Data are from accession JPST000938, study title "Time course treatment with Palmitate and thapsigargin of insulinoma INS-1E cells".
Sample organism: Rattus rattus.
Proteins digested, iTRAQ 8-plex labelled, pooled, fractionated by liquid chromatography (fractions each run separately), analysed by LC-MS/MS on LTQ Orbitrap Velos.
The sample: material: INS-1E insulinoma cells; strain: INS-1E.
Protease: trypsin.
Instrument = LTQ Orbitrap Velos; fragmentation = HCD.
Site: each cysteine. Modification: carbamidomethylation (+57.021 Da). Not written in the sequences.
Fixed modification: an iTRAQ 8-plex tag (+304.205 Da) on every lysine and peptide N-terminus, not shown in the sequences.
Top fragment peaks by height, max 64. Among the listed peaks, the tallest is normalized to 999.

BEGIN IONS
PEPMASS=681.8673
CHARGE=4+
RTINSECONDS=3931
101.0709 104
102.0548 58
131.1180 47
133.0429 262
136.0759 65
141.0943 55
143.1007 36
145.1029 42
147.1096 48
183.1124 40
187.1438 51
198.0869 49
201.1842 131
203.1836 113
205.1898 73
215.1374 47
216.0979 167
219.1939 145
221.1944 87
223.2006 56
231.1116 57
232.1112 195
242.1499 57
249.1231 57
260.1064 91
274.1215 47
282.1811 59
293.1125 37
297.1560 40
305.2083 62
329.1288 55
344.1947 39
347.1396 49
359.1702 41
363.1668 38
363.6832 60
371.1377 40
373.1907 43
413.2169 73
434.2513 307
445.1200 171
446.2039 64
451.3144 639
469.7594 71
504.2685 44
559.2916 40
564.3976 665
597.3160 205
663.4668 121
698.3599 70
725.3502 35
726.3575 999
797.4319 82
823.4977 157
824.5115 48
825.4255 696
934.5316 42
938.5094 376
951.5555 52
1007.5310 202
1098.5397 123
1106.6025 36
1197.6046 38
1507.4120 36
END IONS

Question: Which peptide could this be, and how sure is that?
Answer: EYEVLCVSQFTLQCVLK (very high, 99%)

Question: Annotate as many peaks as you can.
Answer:
| m/z | ion |
|---|---|
| 451.3144 | y1 |
| 564.3976 | y2 |
| 663.4668 | y3 |
| 823.4977 | y4 |
| 951.5555 | y5 |
| 434.2513 | b1 |
| 597.3160 | b2 |
| 726.3575 | b3 |
| 825.4255 | b4 |
| 938.5094 | b5 |
| 1098.5397 | b6 |
| 1197.6046 | b7 |
| 934.5316 | y5-NH3 |
| 698.3599 | a3 |
| 797.4319 | a4 |
| 187.1438 | TL-CO internal |
| 198.0869 | SQ-H2O internal |
| 215.1374 | TL internal |
| 216.0979 | SQ internal |
| 231.1116 | FT-H2O internal |
| 232.1112 | CV-CO internal |
| 242.1499 | LQ internal |
| 249.1231 | FT internal |
| 260.1064 | CV internal |
| 274.1215 | LC internal |
| 293.1125 | YE internal |
| 329.1288 | CVS-H2O internal |
| 347.1396 | CVS internal |
| 363.1668 | SQF internal |
| 373.1907 | VLC internal |
| 101.0709 | imm(Q) |
| 102.0548 | imm(E) |
| 133.0429 | imm(C(cam)) |
| 136.0759 | imm(Y) |
| 305.2083 | whole tag |
| 824.5115 | y4 M+1 |